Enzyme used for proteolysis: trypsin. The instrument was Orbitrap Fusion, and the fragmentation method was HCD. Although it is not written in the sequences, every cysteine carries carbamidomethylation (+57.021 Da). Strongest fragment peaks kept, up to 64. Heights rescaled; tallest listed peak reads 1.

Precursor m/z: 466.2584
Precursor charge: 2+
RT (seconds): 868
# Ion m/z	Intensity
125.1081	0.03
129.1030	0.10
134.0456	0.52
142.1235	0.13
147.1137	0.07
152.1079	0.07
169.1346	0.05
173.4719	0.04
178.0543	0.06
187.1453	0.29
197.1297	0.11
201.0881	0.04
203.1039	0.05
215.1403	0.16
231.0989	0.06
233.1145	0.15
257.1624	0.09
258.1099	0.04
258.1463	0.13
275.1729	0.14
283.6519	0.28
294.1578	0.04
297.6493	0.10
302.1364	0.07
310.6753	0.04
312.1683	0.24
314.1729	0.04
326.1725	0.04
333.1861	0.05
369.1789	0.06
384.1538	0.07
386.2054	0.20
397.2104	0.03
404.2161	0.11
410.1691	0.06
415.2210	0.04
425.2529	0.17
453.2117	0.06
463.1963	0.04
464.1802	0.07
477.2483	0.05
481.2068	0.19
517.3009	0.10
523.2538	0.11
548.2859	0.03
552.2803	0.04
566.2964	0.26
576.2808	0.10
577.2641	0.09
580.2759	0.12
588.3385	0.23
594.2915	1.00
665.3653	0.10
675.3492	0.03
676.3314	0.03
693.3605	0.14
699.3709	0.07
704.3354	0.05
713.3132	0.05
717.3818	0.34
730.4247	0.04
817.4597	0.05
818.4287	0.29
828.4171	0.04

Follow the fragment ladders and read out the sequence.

The precursor has m/z 466.2584 and charge 2+, which gives a neutral mass of 930.502 Da.

Reading the y ions from the C-terminus, with water plus a proton (19.018) as the start:
y1 147.1137: +128.0959 = K
y2 275.1729: +128.0592 = Q
y3 404.2161: +129.0432 = E
y4 517.3009: +113.0848 = L/I
y5 588.3385: +71.0376 = A
y6 717.3818: +129.0433 = E
y7 818.4287: +101.0469 = T
Between the last y ion and the whole peptide (MH+): 113.08 = L/I

b ions: N-terminus first, starting mass one proton (1.007):
b2 215.1403: +214.1330 = a mass that would fit L/I + T
b4 415.2210: +200.0807 = a mass that would fit A + E

The peptide that matches is LTEAIEQK, with a calculated mass of 930.502 Da. Note that the steps do not separate L from I.

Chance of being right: 99%
Annotated peaks:
717.3818	y6
187.1453	a2
818.4287	y7
588.3385	y5
386.2054	y3-H2O
215.1403	b2
275.1729	y2
258.1463	y2-NH3
197.1297	b2-H2O
404.2161	y3
517.3009	y4
129.1030	y1-H2O
257.1624	y2-H2O
699.3709	y6-H2O
302.1364	internal TEA
147.1137	y1
314.1729	internal EAI
415.2210	b4
326.1725	b3-H2O
397.2104	b4-H2O